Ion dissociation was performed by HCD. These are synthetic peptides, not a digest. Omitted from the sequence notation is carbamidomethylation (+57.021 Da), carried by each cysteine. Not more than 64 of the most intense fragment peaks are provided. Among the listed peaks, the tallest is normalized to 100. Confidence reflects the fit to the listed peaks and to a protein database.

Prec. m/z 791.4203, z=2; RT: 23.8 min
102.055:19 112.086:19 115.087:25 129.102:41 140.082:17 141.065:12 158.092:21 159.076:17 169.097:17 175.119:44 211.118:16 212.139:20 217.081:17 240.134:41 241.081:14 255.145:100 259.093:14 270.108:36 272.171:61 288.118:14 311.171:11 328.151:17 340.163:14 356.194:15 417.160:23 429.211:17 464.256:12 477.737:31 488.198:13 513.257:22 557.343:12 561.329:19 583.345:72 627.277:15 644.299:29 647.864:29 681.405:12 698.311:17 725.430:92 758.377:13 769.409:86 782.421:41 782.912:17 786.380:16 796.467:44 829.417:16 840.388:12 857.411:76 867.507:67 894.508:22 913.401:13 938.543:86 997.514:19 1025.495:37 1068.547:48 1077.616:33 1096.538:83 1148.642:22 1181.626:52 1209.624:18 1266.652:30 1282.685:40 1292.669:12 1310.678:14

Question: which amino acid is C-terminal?
Arginine, written R.

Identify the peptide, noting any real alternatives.
ASEEARAAAPAALTPR (firm)

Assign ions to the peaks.
175.119,y1
272.171,y2
557.343,y5
725.430,y7
796.467,y8
867.507,y9
938.543,y10
583.345,y12++
647.864,y13++
159.076,b2
288.118,b3
417.160,b4
488.198,b5
644.299,b6
786.380,b8
857.411,b9
429.211,b9++
477.737,b10++
1025.495,b11
513.257,b11++
1096.538,b12
1209.624,b13
1310.678,b14
158.092,y1-NH3
255.145,y2-NH3
356.194,y3-NH3
1077.616,y11-NH3
1148.642,y12-NH3
141.065,b2-H2O
270.108,b3-H2O
627.277,b6-NH3
698.311,b7-NH3
840.388,b9-NH3
1292.669,b14-H2O
758.377,a8
829.417,a9
1068.547,a12
1181.626,a13
782.421,parent-H2O++
782.912,parent-NH3++
169.097,internal AP
217.081,internal SE
240.134,internal AAP
241.081,internal EE-H2O
259.093,internal EE
311.171,internal AAAP
102.055,immonium E
112.086,immonium R-NH3